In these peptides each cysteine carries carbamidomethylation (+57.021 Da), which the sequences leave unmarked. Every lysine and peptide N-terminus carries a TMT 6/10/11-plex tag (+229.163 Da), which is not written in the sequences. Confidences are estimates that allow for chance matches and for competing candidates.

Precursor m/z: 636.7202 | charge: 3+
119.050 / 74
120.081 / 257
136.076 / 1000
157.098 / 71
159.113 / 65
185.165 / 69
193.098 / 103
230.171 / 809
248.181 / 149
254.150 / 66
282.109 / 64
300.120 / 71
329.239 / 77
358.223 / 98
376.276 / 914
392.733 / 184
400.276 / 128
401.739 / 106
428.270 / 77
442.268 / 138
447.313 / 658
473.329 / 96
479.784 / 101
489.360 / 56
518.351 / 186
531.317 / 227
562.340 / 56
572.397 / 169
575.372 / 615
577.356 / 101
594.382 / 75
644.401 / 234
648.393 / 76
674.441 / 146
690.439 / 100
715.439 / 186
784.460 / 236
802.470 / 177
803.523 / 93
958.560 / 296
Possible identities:
  VAMLASVGYLVGAAK [secure]
Molecular formula: C82[13C]8H152N18[15N]2O22S; Calculated monoisotopic mass: 1907.1320 Da; Precursor mass error: +3.6 ppm; Share of listed intensity explained: 71%; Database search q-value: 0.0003; Protein: Light harvesting protein (Lhcf59, R1BTM8); Residues: 76-90; Taxon: Emiliania huxleyi; Neutral mass: 1907.139 Da; Stretches of unproven order: V7-G8, Y9-L10
Interpreted peaks:
119.050 / 74 ?
120.081 / 257 ?
136.076 / 1000 immonium Y
157.098 / 71 int VG
159.113 / 65 ?
185.165 / 69 ?
193.098 / 103 ?
230.171 / 809 intact tag
248.181 / 149 ?
254.150 / 66 ?
282.109 / 64 ?
300.120 / 71 ?
329.239 / 77 b(1)
358.223 / 98 ?
376.276 / 914 y(1)
392.733 / 184 ?
400.276 / 128 b(2)
401.739 / 106 ?
428.270 / 77 ?
442.268 / 138 ?
447.313 / 658 y(2)
473.329 / 96 ?
479.784 / 101 ?
489.360 / 56 ?
518.351 / 186 y(3)
531.317 / 227 b(3)
562.340 / 56 ?
572.397 / 169 ?
575.372 / 615 y(4)
577.356 / 101 ?
594.382 / 75 ?
644.401 / 234 b(4)
648.393 / 76 ?
674.441 / 146 y(5)
690.439 / 100 ?
715.439 / 186 b(5)
784.460 / 236 b(6)-H2O
802.470 / 177 b(6)
803.523 / 93 ?
958.560 / 296 b(8)

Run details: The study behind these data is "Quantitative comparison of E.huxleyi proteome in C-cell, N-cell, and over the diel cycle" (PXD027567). Origin (species): Emiliania huxleyi. Digestion: trypsin. Setup: Q Exactive HF, HCD.